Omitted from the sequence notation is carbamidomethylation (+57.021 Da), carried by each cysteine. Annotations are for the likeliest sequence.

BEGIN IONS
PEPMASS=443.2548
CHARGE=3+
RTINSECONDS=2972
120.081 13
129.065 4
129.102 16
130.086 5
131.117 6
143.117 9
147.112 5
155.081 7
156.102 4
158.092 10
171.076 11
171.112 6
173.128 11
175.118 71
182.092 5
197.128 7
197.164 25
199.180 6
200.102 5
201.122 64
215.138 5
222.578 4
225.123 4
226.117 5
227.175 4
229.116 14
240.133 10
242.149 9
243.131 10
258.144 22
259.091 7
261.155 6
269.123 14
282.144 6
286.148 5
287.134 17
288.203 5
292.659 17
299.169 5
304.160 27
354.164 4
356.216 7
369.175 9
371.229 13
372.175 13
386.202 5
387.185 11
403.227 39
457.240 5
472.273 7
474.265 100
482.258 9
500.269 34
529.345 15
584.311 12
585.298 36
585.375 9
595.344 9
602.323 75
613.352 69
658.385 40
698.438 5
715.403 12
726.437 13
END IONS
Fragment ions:
  175.118 y1
  304.160 y2
  403.227 y3
  474.265 y4
  602.323 y5
  715.403 y6
  258.144 b2
  387.185 b3
  500.269 b4
  613.352 b5
  726.437 b6
  158.092 y1-NH3
  286.148 y2-H2O
  287.134 y2-NH3
  386.202 y3-NH3
  457.240 y4-NH3
  584.311 y5-H2O
  585.298 y5-NH3
  292.659 y5-H2O 2+
  240.133 b2-H2O
  369.175 b3-H2O
  482.258 b4-H2O
  595.344 b5-H2O
  472.273 a4
  698.438 a6
  143.117 internal AV-CO
  171.112 internal AV
  199.180 internal LL-CO
  200.102 internal QA
  201.122 internal VE-CO
  215.138 internal EL-CO
  225.123 internal EL-H2O
  227.175 internal LL
  229.116 internal VE
  242.149 internal IQ
  243.131 internal EL
  259.091 internal EE
  299.169 internal QAV
  354.164 internal EEL-H2O
  356.216 internal ELL
  372.175 internal EEL
Assignment: KEELLIQAVER
Estimated confidence: very strong, 99%
PTMs: none | Molecular formula: C58H102N16O19 | Calculated mass: 1326.7507 Da | Matched intensity: 77% | Backbone bonds with an ion: 9 of 10 | Source protein: ESF1 homolog (Esf1, Q3V1V3) | Residues: 794-804 | Organism: Mus musculus | Neutral mass: 1326.743 Da | Order not fixed by the main ion series: K1-E2

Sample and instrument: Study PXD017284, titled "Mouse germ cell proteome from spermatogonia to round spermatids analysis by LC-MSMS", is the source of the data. The sample was sourced from Mus musculus. Experimental condition: material: male germ cells; fraction: fraction 1. Protease for the digest: trypsin. Precursors were fragmented using HCD; instrument: Q Exactive HF.